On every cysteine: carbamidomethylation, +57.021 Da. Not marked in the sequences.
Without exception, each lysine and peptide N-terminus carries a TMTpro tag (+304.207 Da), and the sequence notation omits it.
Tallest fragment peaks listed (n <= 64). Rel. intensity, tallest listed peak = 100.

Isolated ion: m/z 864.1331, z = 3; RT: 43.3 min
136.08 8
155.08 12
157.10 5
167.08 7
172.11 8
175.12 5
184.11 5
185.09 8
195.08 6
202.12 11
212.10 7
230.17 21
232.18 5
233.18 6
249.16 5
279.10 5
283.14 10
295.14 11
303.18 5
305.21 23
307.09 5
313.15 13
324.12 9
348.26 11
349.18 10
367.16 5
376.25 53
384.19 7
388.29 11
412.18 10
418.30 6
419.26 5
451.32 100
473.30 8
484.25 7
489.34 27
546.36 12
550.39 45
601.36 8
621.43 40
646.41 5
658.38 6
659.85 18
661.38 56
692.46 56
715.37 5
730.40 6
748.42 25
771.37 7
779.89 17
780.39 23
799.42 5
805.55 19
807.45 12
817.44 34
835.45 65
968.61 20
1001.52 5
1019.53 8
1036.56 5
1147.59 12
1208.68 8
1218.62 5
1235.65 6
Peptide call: ALGDSSPSQAM[Oxidation]QEYIAAVK
Assignment confidence: 0.90
Modified residues: oxidation on M11
Chemical formula: C100[13C]14H186N24[15N]4O37S
Calculated monoisotopic mass: 2589.3605 Da
Bonds covered: 15 of 18
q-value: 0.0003
Protein match: Acyl-CoA-binding domain-containing protein 6 (Acbd6, Q5RJK8)
Location: 101-119
Species: Rattus norvegicus
Measured neutral mass: 2589.377 Da
Order not shown by the fragments: P7-S8, M11-E13
Assignments: y1 451.32, b6 835.45, b4 661.38, y4 692.46, b1 376.25, y2 550.39, y3 621.43, b6-18 817.44, b2 489.34, b5 748.42, intact tag 305.21, y6 968.61, y5 805.55, int. PSQ 313.15, a6 807.45, b9 1147.59, b3 546.36, int. PSQ-18 295.14, a1 348.26, b8 1019.53, immonium Y 136.08, int. SP 185.09, y8-17 1208.68, int. SP-18 167.08, int. PSQA 384.19, b5-18 730.40, b10 1218.62, b8-18 1001.52, int. SP-28 157.10

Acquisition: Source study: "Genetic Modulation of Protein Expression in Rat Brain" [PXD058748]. The sample comes from Rattus norvegicus. Sample conditions: material: whole brain. The peptides result from digestion with trypsin. Acquisition: HCD on Orbitrap Fusion.